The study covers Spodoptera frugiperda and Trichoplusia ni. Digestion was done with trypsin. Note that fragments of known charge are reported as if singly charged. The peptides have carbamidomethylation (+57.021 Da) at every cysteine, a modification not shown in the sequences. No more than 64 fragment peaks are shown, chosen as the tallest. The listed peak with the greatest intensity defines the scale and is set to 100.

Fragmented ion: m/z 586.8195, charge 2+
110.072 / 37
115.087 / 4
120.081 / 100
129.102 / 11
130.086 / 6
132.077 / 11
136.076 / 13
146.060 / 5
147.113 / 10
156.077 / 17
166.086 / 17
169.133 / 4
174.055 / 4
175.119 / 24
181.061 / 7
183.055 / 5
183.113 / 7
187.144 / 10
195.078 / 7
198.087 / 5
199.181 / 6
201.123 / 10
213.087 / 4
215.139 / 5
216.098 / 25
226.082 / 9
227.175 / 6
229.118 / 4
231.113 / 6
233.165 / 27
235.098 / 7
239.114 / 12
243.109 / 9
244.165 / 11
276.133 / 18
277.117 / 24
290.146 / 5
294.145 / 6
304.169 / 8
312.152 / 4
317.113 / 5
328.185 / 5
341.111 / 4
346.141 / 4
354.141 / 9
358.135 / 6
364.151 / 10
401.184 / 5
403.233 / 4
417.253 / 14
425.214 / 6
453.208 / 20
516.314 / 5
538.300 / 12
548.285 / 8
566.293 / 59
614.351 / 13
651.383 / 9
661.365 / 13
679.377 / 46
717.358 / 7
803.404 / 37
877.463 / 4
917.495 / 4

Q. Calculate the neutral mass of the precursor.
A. 1171.624 Da, where the mass equals 2 times (m/z − 1.00728).

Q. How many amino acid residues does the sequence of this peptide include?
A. It has 10 residues.

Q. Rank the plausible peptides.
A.
* HTDVLILSQF (prob. 0.99)

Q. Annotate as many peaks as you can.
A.
- immonium H, 110.072
- immonium F, 120.081
- y1+, 166.086
- internal-LS-H2O, 183.113
- internal-SQ-H2O, 198.087
- internal-LI-CO, 199.181
- internal-LS, 201.123
- internal-SQ, 216.098
- internal-LI, 227.175
- b2+, 239.114
- y2-H2O+, 276.133
- y2-NH3+, 277.117
- y2+, 294.145
- internal-DVL, 328.185
- b3+, 354.141
- y3-NH3+, 364.151
- a4+, 425.214
- b4+, 453.208
- a5+, 538.300
- b5-H2O+, 548.285
- b5+, 566.293
- a6+, 651.383
- b6-H2O+, 661.365
- b6+, 679.377
- y8-NH3+, 917.495